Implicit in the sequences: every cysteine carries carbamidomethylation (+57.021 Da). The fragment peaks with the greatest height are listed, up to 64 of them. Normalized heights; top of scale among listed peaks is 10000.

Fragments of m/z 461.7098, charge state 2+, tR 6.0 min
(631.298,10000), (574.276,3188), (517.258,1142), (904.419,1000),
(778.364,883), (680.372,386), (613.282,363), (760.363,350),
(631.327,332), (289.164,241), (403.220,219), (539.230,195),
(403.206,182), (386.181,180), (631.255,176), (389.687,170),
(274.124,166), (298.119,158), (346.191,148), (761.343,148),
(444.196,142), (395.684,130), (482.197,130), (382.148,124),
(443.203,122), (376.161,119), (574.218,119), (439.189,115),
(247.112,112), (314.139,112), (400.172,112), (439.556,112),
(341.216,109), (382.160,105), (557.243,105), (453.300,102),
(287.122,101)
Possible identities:
* GSFGGGGGGGGR | 0.99
Elemental formula: C36H55N15O14
Calculated monoisotopic mass: 921.4053 Da
Precursor error: -0.3 ppm
Matched intensity: 77%
Bonds covered: 7 of 11
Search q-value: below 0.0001
Observed mass: 921.405 Da
Residues whose order the peaks leave open: G1-S2, G10-R12
Ions assigned:
m/z 274.124: b3-H2O
m/z 289.164: y3
m/z 346.191: y4
m/z 386.181: y5-NH3
m/z 389.687: y10^2
m/z 403.206: y5
m/z 443.203: y6-NH3
m/z 517.258: y7
m/z 557.243: y8-NH3
m/z 574.276: y8
m/z 631.298: y9
m/z 761.343: y10-NH3
m/z 778.364: y10

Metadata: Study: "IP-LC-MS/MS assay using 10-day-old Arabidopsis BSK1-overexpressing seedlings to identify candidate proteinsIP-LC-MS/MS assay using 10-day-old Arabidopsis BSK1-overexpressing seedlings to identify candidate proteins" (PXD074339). The sample under study is from Arabidopsis thaliana. The study seeks proteins that interact with the kinase BSK1 in Arabidopsis. The protein sample was treated with trypsin for digestion. Spectra were recorded on timsTOF Pro using CID fragmentation.